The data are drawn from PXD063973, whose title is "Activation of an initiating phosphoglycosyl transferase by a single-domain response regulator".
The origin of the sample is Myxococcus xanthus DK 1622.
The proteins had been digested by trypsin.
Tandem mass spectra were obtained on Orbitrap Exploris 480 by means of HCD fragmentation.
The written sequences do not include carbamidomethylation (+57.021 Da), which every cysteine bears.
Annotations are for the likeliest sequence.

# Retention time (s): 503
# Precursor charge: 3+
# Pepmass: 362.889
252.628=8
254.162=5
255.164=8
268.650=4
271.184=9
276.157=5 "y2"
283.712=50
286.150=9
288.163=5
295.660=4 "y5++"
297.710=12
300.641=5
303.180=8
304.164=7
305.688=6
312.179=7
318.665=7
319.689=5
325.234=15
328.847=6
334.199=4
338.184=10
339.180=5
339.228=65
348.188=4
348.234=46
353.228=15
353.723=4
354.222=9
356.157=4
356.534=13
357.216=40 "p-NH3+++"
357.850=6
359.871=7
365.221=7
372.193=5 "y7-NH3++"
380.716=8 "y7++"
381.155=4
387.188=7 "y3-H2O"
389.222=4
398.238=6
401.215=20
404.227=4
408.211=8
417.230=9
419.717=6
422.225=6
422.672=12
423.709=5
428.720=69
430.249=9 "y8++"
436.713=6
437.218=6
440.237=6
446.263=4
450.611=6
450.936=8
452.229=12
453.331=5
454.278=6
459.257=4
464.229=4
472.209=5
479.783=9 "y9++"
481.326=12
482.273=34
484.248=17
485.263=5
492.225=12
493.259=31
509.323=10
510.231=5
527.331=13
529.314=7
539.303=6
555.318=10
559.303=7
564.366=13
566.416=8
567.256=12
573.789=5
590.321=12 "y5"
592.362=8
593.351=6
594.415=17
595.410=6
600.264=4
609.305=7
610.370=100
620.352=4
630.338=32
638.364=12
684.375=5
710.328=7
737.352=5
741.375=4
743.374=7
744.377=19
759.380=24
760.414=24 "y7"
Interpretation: KVVGLGKEEK (highly likely, 90%)
Modifications: none | Calculated monoisotopic mass: 1085.6445 Da | Bond coverage: 5 of 9 | Protein's organism: Myxococcus xanthus